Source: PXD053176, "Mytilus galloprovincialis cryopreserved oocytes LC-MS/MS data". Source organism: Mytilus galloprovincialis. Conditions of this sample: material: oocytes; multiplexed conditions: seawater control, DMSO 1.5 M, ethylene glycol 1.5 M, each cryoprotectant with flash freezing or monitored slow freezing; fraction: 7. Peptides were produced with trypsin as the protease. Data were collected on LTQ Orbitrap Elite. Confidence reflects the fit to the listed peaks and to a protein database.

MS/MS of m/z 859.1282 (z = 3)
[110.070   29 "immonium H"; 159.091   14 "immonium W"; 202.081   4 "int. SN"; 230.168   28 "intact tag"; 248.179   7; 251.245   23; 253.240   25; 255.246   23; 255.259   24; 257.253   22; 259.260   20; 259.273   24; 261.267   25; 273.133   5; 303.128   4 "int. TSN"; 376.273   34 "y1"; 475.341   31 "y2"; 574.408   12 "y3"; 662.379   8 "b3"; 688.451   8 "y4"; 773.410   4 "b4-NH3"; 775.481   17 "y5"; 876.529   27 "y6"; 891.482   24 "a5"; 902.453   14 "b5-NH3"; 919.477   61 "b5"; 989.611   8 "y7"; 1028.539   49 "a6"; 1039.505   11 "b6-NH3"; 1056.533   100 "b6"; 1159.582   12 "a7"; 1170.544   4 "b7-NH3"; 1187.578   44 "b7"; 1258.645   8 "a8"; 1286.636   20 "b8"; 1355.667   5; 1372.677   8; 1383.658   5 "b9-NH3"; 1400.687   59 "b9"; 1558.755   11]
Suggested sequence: [+229.1629]-RFEQEHMVNWITSNVVK[+229.1629], secure
Mods: a TMT 6/10/11-plex tag on the N-terminus and a TMT 6/10/11-plex tag on K17
Molecular formula: C110[13C]8H185N29[15N]2O31S
Precursor mass error: -6.0 ppm
Cleavages seen: 13 of 16
Measured neutral mass: 2574.363 Da